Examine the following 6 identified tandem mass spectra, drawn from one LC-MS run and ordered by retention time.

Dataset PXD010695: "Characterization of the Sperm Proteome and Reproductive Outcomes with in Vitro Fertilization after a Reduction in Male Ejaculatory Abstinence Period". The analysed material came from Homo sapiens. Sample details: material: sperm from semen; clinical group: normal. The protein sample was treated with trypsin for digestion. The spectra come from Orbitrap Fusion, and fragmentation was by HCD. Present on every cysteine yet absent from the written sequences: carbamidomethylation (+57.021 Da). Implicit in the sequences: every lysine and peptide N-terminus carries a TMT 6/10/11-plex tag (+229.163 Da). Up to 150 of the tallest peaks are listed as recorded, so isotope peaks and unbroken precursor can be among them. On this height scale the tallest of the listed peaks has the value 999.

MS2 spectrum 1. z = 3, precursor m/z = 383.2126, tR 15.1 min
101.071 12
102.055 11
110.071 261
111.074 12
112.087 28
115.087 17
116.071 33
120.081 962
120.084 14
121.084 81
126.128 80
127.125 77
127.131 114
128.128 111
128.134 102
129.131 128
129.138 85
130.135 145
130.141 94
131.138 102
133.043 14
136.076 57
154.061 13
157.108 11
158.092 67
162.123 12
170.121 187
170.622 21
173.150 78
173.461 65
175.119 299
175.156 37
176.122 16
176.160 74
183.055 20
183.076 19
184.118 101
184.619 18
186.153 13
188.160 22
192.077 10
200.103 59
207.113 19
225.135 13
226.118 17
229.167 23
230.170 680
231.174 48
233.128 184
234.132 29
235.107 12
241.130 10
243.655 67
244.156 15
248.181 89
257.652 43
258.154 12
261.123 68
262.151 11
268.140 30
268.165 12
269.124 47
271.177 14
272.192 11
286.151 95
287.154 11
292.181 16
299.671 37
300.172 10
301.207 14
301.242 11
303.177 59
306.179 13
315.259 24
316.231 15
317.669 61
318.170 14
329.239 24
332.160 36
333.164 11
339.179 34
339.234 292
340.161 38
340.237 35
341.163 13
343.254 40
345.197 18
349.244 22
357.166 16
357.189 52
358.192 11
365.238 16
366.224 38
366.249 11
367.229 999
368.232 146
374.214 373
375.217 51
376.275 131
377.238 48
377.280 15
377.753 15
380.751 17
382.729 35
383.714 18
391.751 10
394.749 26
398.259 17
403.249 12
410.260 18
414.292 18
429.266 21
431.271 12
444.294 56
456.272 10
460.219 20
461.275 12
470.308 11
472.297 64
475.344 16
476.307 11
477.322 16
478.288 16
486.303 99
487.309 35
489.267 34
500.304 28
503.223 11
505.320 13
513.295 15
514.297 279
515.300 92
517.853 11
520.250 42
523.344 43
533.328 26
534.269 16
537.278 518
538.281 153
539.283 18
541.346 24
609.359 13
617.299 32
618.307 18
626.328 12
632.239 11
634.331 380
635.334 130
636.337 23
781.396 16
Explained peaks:
- 101.071: immonium Q
- 110.071: immonium H
- 111.074: immonium H isotope
- 112.087: immonium R-NH3
- 120.081: immonium F
- 121.084: immonium F isotope
- 126.128: reporter
- 127.125: reporter
- 127.131: reporter
- 128.128: reporter
- 128.134: reporter
- 129.131: reporter
- 129.138: reporter
- 130.135: reporter
- 130.141: reporter
- 131.138: reporter
- 136.076: immonium Y
- 157.108: y1-H2O
- 158.092: y1-NH3
- 175.119: y1
- 176.122: y1 isotope
- 184.118: b1^2
- 184.619: b1^2 isotope
- 200.103: internal AQ
- 207.113: internal YA-CO
- 230.170: tag ion
- 231.174: tag ion isotope
- 233.128: internal PY-CO
- 234.132: internal PY-CO isotope
- 235.107: internal YA
- 257.652: b2^2
- 258.154: b2^2 isotope
- 261.123: internal PY
- 286.151: y2-NH3
- 287.154: y2-NH3 isotope
- 303.177: y2
- 306.179: b3^2
- 317.669: y5^2
- 318.170: y5^2 isotope
- 332.160: internal PYA
- 333.164: internal PYA isotope
- 339.234: a1
- 340.237: a1 isotope
- 357.189: y3-NH3
- 358.192: y3-NH3 isotope
- 367.229: b1
- 368.232: b1 isotope
- 374.214: y3
- 375.217: y3 isotope
- 460.219: internal PYAQ
- 486.303: a2
- 487.309: a2 isotope
- 514.297: b2
- 515.300: b2 isotope
- 520.250: y4-NH3
- 537.278: y4
- 538.281: y4 isotope
- 539.283: y4 2nd isotope
- 617.299: y5-NH3
- 618.307: y5-NH3 isotope
- 634.331: y5
- 635.334: y5 isotope
- 636.337: y5 2nd isotope
- 781.396: y6
Peptide call: HFPYAQR (high)
Precursor mass error: +2.0 ppm

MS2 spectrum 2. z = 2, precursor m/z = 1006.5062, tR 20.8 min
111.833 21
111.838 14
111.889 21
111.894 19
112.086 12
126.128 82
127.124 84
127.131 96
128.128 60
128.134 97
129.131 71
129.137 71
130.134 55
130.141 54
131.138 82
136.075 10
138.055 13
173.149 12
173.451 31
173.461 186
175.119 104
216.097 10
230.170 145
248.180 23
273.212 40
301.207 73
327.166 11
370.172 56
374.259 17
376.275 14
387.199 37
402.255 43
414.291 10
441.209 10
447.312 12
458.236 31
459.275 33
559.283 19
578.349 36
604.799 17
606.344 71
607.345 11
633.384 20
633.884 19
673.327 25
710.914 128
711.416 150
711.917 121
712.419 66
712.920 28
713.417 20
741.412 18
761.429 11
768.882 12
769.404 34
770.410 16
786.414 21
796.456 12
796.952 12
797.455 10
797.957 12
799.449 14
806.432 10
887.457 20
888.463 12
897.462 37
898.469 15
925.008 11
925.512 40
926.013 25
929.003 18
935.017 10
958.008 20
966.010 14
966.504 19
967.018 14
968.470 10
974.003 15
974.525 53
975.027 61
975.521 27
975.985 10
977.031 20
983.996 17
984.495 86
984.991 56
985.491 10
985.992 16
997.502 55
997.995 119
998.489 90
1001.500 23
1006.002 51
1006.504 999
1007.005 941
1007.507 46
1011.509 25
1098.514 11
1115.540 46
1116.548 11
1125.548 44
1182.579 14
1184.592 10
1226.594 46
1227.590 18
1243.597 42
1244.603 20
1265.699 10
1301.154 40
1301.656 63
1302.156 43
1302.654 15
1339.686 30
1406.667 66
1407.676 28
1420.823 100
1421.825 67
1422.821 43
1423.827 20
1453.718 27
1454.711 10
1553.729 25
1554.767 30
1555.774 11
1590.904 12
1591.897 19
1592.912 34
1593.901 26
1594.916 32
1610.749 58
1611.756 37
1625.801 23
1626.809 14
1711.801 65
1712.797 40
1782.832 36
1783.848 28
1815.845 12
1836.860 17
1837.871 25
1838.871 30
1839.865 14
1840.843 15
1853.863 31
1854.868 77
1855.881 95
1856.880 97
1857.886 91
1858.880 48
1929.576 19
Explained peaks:
- 112.086: immonium R-NH3
- 126.128: reporter
- 127.124: reporter
- 127.131: reporter
- 128.128: reporter
- 128.134: reporter
- 129.131: reporter
- 129.137: reporter
- 130.134: reporter
- 130.141: reporter
- 131.138: reporter
- 136.075: immonium Y
- 175.119: y1
- 216.097: internal NT
- 230.170: tag ion
- 273.212: a1
- 301.207: b1
- 370.172: y3-NH3
- 374.259: a2
- 387.199: y3
- 402.255: b2
- 441.209: y4-NH3
- 458.236: y4
- 459.275: b3
- 559.283: y5
- 578.349: a4
- 606.344: b4
- 607.345: b4 isotope
- 673.327: y6
- 741.412: a5
- 769.404: b5
- 770.410: b5 isotope
- 786.414: y7
- 887.457: y8
- 888.463: y8 isotope
- 897.462: b6
- 898.469: b6 isotope
- 997.502: parent-H2O^2
- 997.995: parent-NH3^2
- 998.489: parent-NH3^2 isotope
- 1001.500: y9
- 1006.504: parent^2
- 1007.005: parent^2 isotope
- 1007.507: parent^2 2nd isotope
- 1011.509: b7
- 1098.514: y10-NH3
- 1115.540: y10
- 1116.548: y10 isotope
- 1125.548: b8
- 1226.594: b9
- 1227.590: b9 isotope
- 1243.597: y11
- 1244.603: y11 isotope
- 1339.686: b10
- 1406.667: y12
- 1407.676: y12 isotope
- 1453.718: b11
- 1454.711: b11 isotope
- 1553.729: y13
- 1554.767: b12
- 1555.774: b12 isotope
- 1610.749: y14
- 1611.756: y14 isotope
- 1625.801: b13
- 1626.809: b13 isotope
- 1711.801: y15
- 1712.797: y15 isotope
- 1837.871: b15
- 1838.871: b15 isotope
- 1839.865: b15 2nd isotope
Peptide call: ATGFYQNNTLNTAPDR (high)
Precursor mass error: +0.8 ppm

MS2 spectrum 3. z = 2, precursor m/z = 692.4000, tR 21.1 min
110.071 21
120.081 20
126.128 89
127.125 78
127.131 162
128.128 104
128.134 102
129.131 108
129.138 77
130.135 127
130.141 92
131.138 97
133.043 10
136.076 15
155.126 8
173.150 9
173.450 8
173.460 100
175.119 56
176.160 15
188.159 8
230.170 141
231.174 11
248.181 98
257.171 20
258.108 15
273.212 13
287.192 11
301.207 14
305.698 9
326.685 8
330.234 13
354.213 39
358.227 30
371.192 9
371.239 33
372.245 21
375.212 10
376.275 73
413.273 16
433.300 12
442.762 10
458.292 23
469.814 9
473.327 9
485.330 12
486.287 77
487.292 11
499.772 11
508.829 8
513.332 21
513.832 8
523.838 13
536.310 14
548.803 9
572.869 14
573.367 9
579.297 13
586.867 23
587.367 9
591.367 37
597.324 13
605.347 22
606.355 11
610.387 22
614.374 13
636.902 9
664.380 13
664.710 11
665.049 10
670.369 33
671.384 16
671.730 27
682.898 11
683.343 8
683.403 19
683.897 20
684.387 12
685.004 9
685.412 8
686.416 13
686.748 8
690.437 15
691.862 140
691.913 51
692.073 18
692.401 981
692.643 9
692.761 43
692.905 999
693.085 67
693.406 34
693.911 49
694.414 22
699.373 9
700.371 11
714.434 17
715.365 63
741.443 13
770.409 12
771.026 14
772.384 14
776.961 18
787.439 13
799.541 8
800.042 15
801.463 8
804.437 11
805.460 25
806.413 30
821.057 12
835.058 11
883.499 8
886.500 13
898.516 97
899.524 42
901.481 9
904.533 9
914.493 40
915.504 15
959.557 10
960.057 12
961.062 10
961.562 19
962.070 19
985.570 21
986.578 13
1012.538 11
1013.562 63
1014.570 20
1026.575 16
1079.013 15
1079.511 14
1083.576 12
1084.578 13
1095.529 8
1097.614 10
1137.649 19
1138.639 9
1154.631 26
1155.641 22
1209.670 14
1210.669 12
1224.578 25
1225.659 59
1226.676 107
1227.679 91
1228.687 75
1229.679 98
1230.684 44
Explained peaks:
- 120.081: immonium F
- 126.128: reporter
- 127.125: reporter
- 127.131: reporter
- 128.128: reporter
- 128.134: reporter
- 129.131: reporter
- 129.138: reporter
- 130.135: reporter
- 130.141: reporter
- 131.138: reporter
- 175.119: y1
- 230.170: tag ion
- 231.174: tag ion isotope
- 287.192: b1
- 330.234: a2
- 354.213: y3-NH3
- 358.227: b2
- 371.239: y3
- 458.292: a3
- 486.287: b3
- 487.292: b3 isotope
- 670.369: b5
- 683.403: parent-H2O^2
- 692.401: parent^2
- 692.905: parent^2 isotope
- 693.406: parent^2 2nd isotope
- 693.911: parent^2 3rd isotope
- 714.434: y6
- 801.463: y7
- 886.500: a7
- 898.516: y8
- 899.524: y8 isotope
- 914.493: b7
- 915.504: b7 isotope
- 985.570: a8
- 986.578: a8 isotope
- 1013.562: b8
- 1014.570: b8 isotope
- 1026.575: y9
- 1097.614: y10
- 1209.670: b10
- 1210.669: b10 isotope
Peptide call: GAQPSPFVPVR (high)
Precursor mass error: -1.4 ppm

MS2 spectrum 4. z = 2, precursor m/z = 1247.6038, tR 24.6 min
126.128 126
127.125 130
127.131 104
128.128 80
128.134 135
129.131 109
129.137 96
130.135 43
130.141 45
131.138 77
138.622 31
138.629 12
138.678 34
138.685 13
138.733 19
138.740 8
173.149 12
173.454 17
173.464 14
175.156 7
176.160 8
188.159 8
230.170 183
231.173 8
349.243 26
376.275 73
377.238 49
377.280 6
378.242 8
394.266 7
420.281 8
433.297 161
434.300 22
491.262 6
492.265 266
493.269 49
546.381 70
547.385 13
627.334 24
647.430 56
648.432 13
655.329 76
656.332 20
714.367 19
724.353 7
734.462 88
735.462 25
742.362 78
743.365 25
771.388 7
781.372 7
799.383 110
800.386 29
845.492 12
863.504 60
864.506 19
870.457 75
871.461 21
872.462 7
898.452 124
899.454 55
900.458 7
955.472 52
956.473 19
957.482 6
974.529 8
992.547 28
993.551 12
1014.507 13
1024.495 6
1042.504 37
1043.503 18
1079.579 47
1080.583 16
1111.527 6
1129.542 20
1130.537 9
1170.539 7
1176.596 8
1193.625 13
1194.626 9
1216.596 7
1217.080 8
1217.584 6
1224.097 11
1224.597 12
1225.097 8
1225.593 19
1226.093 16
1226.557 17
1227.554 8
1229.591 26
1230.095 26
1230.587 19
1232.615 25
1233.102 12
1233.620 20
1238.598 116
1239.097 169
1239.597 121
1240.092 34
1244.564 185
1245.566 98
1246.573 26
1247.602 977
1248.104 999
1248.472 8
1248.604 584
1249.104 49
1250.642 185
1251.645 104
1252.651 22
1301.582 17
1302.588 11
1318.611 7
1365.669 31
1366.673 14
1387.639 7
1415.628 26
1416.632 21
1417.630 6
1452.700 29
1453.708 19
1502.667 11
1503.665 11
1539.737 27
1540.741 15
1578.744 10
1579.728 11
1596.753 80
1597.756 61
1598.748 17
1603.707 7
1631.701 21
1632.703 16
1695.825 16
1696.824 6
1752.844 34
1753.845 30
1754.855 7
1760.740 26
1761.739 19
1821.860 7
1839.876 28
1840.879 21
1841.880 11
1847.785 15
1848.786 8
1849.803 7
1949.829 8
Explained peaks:
- 126.128: reporter
- 127.125: reporter
- 127.131: reporter
- 128.128: reporter
- 128.134: reporter
- 129.131: reporter
- 129.137: reporter
- 130.135: reporter
- 130.141: reporter
- 131.138: reporter
- 230.170: tag ion
- 231.173: tag ion isotope
- 349.243: a1
- 376.275: y1
- 377.238: b1
- 377.280: y1 isotope
- 378.242: b1 isotope
- 433.297: y2
- 434.300: y2 isotope
- 492.265: b2
- 493.269: b2 isotope
- 546.381: y3
- 547.385: y3 isotope
- 627.334: a3
- 647.430: y4
- 648.432: y4 isotope
- 655.329: b3
- 656.332: b3 isotope
- 714.367: a4
- 724.353: b4-H2O
- 734.462: y5
- 735.462: y5 isotope
- 742.362: b4
- 743.365: b4 isotope
- 771.388: a5
- 781.372: b5-H2O
- 799.383: b5
- 800.386: b5 isotope
- 845.492: y6-H2O
- 863.504: y6
- 864.506: y6 isotope
- 870.457: a6
- 871.461: a6 isotope
- 872.462: a6 2nd isotope
- 898.452: b6
- 899.454: b6 isotope
- 900.458: b6 2nd isotope
- 955.472: b7
- 956.473: b7 isotope
- 957.482: b7 2nd isotope
- 974.529: y7-H2O
- 992.547: y7
- 993.551: y7 isotope
- 1014.507: a8
- 1024.495: b8-H2O
- 1042.504: b8
- 1043.503: b8 isotope
- 1079.579: y8
- 1080.583: y8 isotope
- 1111.527: b9-H2O
- 1129.542: b9
- 1130.537: b9 isotope
- 1176.596: y9-NH3
- 1193.625: y9
- 1194.626: y9 isotope
- 1226.557: b10-H2O
- 1227.554: b10-H2O isotope
- 1238.598: parent-H2O^2
- 1239.097: parent-H2O^2 isotope
- 1239.597: parent-H2O^2 2nd isotope
- 1240.092: parent-H2O^2 3rd isotope
- 1244.564: b10
- 1245.566: b10 isotope
- 1246.573: b10 2nd isotope
- 1247.602: parent^2
- 1248.104: parent^2 isotope
- 1248.604: parent^2 2nd isotope
- 1249.104: parent^2 3rd isotope
- 1250.642: y10
- 1251.645: y10 isotope
- 1252.651: y10 2nd isotope
- 1301.582: b11
- 1302.588: b11 isotope
- 1365.669: y11
- 1366.673: y11 isotope
- 1387.639: a12
- 1415.628: b12
- 1416.632: b12 isotope
- 1417.630: b12 2nd isotope
- 1452.700: y12
- 1453.708: y12 isotope
- 1502.667: b13
- 1503.665: b13 isotope
- 1539.737: y13
- 1540.741: y13 isotope
- 1578.744: y14-H2O
- 1579.728: y14-NH3
- 1596.753: y14
- 1597.756: y14 isotope
- 1598.748: y14 2nd isotope
- 1603.707: a14
- 1631.701: b14
- 1632.703: b14 isotope
- 1695.825: y15
- 1696.824: y15 isotope
- 1752.844: y16
- 1753.845: y16 isotope
- 1754.855: y16 2nd isotope
- 1760.740: b15
- 1761.739: b15 isotope
- 1821.860: y17-H2O
- 1839.876: y17
- 1840.879: y17 isotope
- 1841.880: y17 2nd isotope
- 1847.785: b16
- 1848.786: b16 isotope
- 1849.803: b16 2nd isotope
Peptide call: FDYSGVGSSDGNSEESTLGK (high)
Precursor mass error: +0.7 ppm

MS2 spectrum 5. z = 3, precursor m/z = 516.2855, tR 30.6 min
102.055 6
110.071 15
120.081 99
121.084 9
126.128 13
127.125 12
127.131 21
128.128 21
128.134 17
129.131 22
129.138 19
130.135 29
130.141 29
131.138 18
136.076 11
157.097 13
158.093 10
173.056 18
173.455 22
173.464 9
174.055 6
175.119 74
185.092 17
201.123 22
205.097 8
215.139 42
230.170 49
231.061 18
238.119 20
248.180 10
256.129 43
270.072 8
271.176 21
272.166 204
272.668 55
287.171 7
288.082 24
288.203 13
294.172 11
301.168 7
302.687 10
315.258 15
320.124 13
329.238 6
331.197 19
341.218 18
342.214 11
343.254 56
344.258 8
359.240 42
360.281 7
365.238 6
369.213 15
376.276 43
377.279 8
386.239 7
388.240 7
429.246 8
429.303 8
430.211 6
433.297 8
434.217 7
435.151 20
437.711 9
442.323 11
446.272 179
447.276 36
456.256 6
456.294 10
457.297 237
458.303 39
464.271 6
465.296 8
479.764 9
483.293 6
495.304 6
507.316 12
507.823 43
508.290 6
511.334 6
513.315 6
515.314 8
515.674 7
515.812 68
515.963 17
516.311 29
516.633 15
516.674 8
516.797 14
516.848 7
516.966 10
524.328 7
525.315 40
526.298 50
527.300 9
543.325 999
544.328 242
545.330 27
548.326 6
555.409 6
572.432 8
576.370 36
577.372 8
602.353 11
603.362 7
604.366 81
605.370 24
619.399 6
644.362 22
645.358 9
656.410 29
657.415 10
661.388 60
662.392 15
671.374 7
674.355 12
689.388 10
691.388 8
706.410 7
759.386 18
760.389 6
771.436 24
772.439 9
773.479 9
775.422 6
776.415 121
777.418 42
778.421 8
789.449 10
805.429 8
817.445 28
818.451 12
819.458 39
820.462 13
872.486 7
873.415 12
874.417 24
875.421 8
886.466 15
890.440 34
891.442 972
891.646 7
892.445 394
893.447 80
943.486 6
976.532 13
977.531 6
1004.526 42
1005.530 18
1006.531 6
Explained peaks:
- 120.081: immonium F
- 121.084: immonium F isotope
- 126.128: reporter
- 127.125: reporter
- 127.131: reporter
- 128.128: reporter
- 128.134: reporter
- 129.131: reporter
- 129.138: reporter
- 130.135: reporter
- 130.141: reporter
- 131.138: reporter
- 157.097: internal PS-CO
- 158.093: y1-NH3
- 173.056: internal GD
- 175.119: y1
- 185.092: internal PS
- 205.097: internal FG
- 230.170: tag ion
- 231.061: internal DD
- 238.119: internal PSA-H2O
- 256.129: internal PSA
- 271.176: y2-NH3
- 272.166: y5^2
- 272.668: y5^2 isotope
- 288.082: internal GDD
- 288.203: y2
- 315.258: a1
- 320.124: internal FGD
- 342.214: y3-NH3
- 343.254: b1
- 344.258: b1 isotope
- 359.240: y3
- 369.213: internal IPSA
- 429.246: y4-NH3
- 429.303: a2
- 435.151: internal FGDD
- 446.272: y4
- 447.276: y4 isotope
- 457.297: b2
- 458.303: b2 isotope
- 525.315: y5-H2O
- 526.298: y5-NH3
- 527.300: y5-NH3 isotope
- 543.325: y5
- 544.328: y5 isotope
- 545.330: y5 2nd isotope
- 576.370: a3
- 577.372: a3 isotope
- 604.366: b3
- 605.370: b3 isotope
- 644.362: b4-NH3
- 656.410: y6
- 657.415: y6 isotope
- 661.388: b4
- 662.392: b4 isotope
- 759.386: b5-NH3
- 760.389: b5-NH3 isotope
- 771.436: y7
- 772.439: y7 isotope
- 776.415: b5
- 777.418: b5 isotope
- 778.421: b5 2nd isotope
- 874.417: b6-NH3
- 875.421: b6-NH3 isotope
- 886.466: y8
- 891.442: b6
- 892.445: b6 isotope
- 893.447: b6 2nd isotope
- 943.486: y9
- 976.532: a7
- 977.531: a7 isotope
- 1004.526: b7
- 1005.530: b7 isotope
- 1006.531: b7 2nd isotope
Peptide call: LNFGDDIPSALR (high)
Precursor mass error: -0.5 ppm

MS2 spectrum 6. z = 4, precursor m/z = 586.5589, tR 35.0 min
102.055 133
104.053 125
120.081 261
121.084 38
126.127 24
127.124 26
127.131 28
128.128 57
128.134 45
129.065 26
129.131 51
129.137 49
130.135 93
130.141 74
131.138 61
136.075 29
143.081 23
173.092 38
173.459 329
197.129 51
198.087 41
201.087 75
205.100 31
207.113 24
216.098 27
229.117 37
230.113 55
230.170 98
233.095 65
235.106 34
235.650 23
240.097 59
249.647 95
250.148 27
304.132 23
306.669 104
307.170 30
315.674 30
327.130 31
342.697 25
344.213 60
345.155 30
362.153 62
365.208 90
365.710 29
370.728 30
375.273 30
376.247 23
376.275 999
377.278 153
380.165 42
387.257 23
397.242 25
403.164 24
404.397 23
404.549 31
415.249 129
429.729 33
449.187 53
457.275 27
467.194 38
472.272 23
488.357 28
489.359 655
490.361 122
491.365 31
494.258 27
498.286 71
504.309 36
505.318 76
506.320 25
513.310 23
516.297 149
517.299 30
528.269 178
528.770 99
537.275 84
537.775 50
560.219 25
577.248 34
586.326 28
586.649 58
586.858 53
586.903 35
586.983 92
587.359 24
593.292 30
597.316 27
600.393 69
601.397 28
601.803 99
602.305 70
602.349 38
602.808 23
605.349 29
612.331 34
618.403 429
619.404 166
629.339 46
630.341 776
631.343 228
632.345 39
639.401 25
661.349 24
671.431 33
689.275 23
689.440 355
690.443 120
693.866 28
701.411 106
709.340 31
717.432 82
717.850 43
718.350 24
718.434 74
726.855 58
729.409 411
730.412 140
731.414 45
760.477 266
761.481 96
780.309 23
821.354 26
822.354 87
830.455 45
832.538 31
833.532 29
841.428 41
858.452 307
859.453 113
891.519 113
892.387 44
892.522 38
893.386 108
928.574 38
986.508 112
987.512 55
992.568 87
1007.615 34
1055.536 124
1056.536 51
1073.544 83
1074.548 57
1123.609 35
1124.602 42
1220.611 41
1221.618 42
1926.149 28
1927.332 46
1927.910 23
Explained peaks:
- 102.055: immonium E
- 104.053: immonium M
- 120.081: immonium F
- 121.084: immonium F isotope
- 126.127: reporter
- 127.124: reporter
- 127.131: reporter
- 128.128: reporter
- 128.134: reporter
- 129.131: reporter
- 129.137: reporter
- 130.135: reporter
- 130.141: reporter
- 131.138: reporter
- 143.081: internal AA
- 173.092: internal AT
- 198.087: internal TN-H2O
- 201.087: internal AE
- 205.100: internal MT-CO
- 207.113: internal SF-CO
- 216.098: internal TN
- 229.117: internal VE
- 230.170: tag ion
- 233.095: internal MT
- 235.106: internal SF
- 304.132: internal TMA
- 344.213: b1
- 362.153: internal FMT-H2O
- 376.275: y1
- 377.278: y1 isotope
- 380.165: internal FMT
- 387.257: a2
- 397.242: b2-H2O
- 403.164: internal MAAE
- 415.249: b2
- 467.194: internal SFMT
- 489.359: y2
- 490.361: y2 isotope
- 491.365: y2 2nd isotope
- 498.286: b3-H2O
- 516.297: b3
- 517.299: b3 isotope
- 600.393: y3-H2O
- 601.397: y3-H2O isotope
- 602.349: a4
- 612.331: b4-H2O
- 618.403: y3
- 619.404: y3 isotope
- 630.341: b4
- 631.343: b4 isotope
- 632.345: b4 2nd isotope
- 671.431: y4-H2O
- 689.440: y4
- 690.443: y4 isotope
- 701.411: a5
- 729.409: b5
- 730.412: b5 isotope
- 731.414: b5 2nd isotope
- 760.477: y5
- 761.481: y5 isotope
- 830.455: a6
- 841.428: b6-NH3
- 858.452: b6
- 859.453: b6 isotope
- 891.519: y6
- 892.522: y6 isotope
- 986.508: b7
- 987.512: b7 isotope
- 992.568: y7
- 1055.536: b8-H2O
- 1056.536: b8-H2O isotope
- 1073.544: b8
- 1074.548: b8 isotope
- 1123.609: y8
- 1220.611: b9
- 1221.618: b9 isotope
Peptide call: NATNVEQSFMTMAAEIK (high)
Precursor mass error: +2.1 ppm